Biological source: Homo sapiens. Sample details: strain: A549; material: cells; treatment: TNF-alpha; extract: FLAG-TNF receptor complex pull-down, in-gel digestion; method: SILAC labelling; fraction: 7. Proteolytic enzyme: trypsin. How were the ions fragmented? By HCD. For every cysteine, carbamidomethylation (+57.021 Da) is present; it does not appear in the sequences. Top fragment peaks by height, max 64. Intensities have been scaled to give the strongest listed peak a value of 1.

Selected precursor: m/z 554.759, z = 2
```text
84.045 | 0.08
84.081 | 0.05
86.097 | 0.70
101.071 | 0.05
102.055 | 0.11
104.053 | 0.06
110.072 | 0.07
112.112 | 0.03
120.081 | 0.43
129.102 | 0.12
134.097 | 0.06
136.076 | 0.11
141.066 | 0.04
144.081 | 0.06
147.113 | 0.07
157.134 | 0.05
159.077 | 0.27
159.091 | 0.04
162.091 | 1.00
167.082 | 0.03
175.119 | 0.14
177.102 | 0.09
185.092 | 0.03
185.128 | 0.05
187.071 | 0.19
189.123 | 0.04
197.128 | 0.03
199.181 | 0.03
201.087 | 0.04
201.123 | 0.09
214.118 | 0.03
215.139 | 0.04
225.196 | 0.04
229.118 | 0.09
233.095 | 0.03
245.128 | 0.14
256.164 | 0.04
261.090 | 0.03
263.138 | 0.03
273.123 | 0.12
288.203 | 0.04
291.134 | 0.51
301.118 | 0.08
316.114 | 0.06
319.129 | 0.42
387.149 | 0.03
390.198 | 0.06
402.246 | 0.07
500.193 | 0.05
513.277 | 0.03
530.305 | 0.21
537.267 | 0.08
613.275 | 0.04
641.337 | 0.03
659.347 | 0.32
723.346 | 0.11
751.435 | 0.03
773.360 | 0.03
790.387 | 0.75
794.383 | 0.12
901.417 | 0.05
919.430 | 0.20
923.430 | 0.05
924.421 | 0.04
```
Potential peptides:
- (+42.01)-FEMEQNLR (firm)
Modified residues: acetylation on the N-terminus | Formula: C47H73N13O16S | Theoretical neutral mass: 1107.5019 Da | Explained intensity: 66% | Backbone bonds with an ion: 7 of 7 | Source protein: Keratin, type I cytoskeletal 9 (KRT9, P35527) | Taxon: Homo sapiens | Residues whose order the peaks leave open: none
Fragment annotation:
162.091 → a1
790.387 → y6
86.097 → L/I immonium
291.134 → a2
120.081 → F immonium
319.129 → b2
659.347 → y5
530.305 → y4
919.430 → y7
175.119 → y1
102.055 → E immonium
301.118 → b2-H2O
84.045 → E-H2O immonium
402.246 → y3
104.053 → M immonium
901.417 → y7-H2O
101.071 → Q immonium
288.203 → y2
513.277 → y4-NH3
773.360 → y6-NH3
261.090 → int. EM
233.095 → int. EM-CO
641.337 → y5-H2O